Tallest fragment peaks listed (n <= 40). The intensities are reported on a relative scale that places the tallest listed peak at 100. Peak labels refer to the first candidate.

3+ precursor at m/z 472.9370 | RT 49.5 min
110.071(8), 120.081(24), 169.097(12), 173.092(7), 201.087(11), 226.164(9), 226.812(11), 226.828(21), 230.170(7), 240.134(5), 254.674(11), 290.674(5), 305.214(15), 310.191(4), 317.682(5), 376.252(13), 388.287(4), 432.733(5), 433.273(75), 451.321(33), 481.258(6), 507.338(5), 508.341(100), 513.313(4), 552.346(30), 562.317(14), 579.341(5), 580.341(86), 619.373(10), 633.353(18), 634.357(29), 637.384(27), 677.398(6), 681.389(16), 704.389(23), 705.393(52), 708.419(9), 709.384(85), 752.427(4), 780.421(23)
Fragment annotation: 451.321 is y1, 226.164 is y1²⁺, 508.341 is y2, 254.674 is y2²⁺, 637.384 is y3, 708.419 is y4, 376.252 is b1, 433.273 is b2, 580.341 is b3, 709.384 is b4, 780.421 is b5, 619.373 is y3-H2O, 310.191 is y3-H2O²⁺, 552.346 is a3, 681.389 is a4, 752.427 is a5, 173.092 is internal-EA-CO, 201.087 is internal-EA, 120.081 is imm(F), 305.214 is whole tag
Leading candidate: (+304.21)-AGFEAEGK(+304.21)
Estimated confidence: very strong, 99%
Close rivals: -
Modifications: a TMTpro tag on the N-terminus and a TMTpro tag on K8
Calculated mass: 1415.7906 Da
Bonds covered: 7 of 7
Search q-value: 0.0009
Observed mass: 1415.789 Da
Stretches of unproven order: none

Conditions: enzyme=trypsin. MS/MS acquired on Orbitrap Fusion Lumos.